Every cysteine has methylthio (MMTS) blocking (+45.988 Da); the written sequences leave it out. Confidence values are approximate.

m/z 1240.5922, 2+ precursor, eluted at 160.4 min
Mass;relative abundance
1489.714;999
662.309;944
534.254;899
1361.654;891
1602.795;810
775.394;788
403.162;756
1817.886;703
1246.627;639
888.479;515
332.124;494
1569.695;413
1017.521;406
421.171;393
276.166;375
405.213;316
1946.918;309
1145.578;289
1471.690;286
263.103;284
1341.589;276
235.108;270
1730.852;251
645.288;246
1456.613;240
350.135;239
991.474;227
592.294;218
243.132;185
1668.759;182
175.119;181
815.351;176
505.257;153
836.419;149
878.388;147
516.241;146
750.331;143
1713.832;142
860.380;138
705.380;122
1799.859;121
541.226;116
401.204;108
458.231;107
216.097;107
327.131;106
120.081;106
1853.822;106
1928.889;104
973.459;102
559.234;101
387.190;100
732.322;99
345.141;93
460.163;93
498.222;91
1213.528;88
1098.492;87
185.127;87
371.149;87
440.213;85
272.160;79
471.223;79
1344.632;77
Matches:
  DFSALESQLQDTQELLQEETR 99%
Modified residues: none | Calculated monoisotopic mass: 2479.1714 Da | Precursor error: -0.6 ppm | Bonds covered: 19 of 20 | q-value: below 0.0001 | From protein: Myosin-9 (MYH9, P14105) | Measured neutral mass: 2479.170 Da
Explained peaks: 120.081 -> F immonium | 175.119 -> y1 | 185.127 -> int. AL | 216.097 -> int. SQ | 235.108 -> a2 | 243.132 -> int. LE | 263.103 -> b2 | 272.160 -> int. SAL | 276.166 -> y2 | 327.131 -> int. ESQ-H2O | 332.124 -> b3-H2O | 345.141 -> int. ESQ | 350.135 -> b3 | 401.204 -> int. SALE | 403.162 -> b4-H2O | 405.213 -> y3 | 421.171 -> b4 | 516.241 -> b5-H2O | 534.254 -> b5 | 645.288 -> b6-H2O | 662.309 -> y5 | 732.322 -> b7-H2O | 750.331 -> b7 | 775.394 -> y6 | 860.380 -> b8-H2O | 878.388 -> b8 | 888.479 -> y7 | 973.459 -> b9-H2O | 991.474 -> b9 | 1017.521 -> y8 | 1145.578 -> y9 | 1246.627 -> y10 | 1344.632 -> y11-NH3 | 1361.654 -> y11 | 1471.690 -> y12-H2O | 1489.714 -> y12 | 1602.795 -> y13 | 1713.832 -> y14-NH3 | 1730.852 -> y14 | 1817.886 -> y15 | 1946.918 -> b17

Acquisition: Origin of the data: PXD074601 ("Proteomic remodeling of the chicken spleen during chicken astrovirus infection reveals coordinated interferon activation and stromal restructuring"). Species of origin: Gallus gallus. Experimental condition: strain: specific-pathogen-free White Leghorn; material: spleen; time: 4 days post-infection. The proteins had been digested by trypsin. MS instrument: Q Exactive.